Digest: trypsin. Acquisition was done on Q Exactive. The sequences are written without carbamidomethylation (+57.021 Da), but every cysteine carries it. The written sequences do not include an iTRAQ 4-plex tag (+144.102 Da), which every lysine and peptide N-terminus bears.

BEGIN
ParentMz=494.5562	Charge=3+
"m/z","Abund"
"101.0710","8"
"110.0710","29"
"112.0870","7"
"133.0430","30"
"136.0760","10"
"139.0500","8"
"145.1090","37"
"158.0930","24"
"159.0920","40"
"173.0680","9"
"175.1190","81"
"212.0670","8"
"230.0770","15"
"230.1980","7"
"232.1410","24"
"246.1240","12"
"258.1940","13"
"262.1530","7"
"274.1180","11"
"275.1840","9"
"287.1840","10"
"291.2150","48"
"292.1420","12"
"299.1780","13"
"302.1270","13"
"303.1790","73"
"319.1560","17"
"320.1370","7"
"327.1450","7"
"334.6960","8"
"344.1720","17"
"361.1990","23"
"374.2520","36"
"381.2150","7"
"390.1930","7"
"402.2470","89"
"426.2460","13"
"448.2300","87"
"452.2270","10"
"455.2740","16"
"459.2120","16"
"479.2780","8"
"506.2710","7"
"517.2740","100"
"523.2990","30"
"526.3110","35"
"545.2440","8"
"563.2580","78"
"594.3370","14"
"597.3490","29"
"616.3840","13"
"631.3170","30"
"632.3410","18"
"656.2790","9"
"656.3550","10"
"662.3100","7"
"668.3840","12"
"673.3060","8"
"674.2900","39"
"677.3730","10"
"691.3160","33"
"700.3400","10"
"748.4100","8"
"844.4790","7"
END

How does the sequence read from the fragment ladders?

The precursor has m/z 494.5562 and charge 3+, which gives a neutral mass of 1480.647 Da.

y-ion ladder, read starting at the C-terminus, from H2O plus a proton (19.018):
y1 175.1190: +156.1012 = R
y2 361.1990: +186.0800 = W
y3 448.2300: +87.0310 = S
y4 563.2580: +115.0280 = D
y5 691.3160: +128.0580 = Q
MH+ - last y ion: 790.34 = an unresolved gap

b series, reading in from the N-terminus, initial value a proton (1.007):
b1 232.1410: +231.1337 = S with the terminal +144.10
b2 303.1790: +71.0380 = A
b3 402.2470: +99.0680 = V
b4 517.2740: +115.0270 = D
b5 631.3170: +114.0430 = N

Across the two ladders, b 631.3170 to the complement of y 691.3160: 160.03 = C(+57.02)

The peptide matched here is SAVDNCQDSWR; its mass is calculated as 1480.649 Da.

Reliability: near certain, 99%
Assignments: 175.1190 y1; 361.1990 y2; 448.2300 y3; 563.2580 y4; 691.3160 y5; 232.1410 b1; 303.1790 b2; 402.2470 b3; 517.2740 b4; 631.3170 b5; 158.0930 y1-NH3; 344.1720 y2-NH3; 545.2440 y4-H2O; 673.3060 y5-H2O; 674.2900 y5-NH3; 275.1840 a2; 374.2520 a3; 230.0770 DN internal; 246.1240 SW-CO internal; 274.1180 SW internal; 101.0710 immonium Q; 112.0870 immonium R-NH3; 133.0430 immonium C(cam); 159.0920 immonium W; 145.1090 whole tag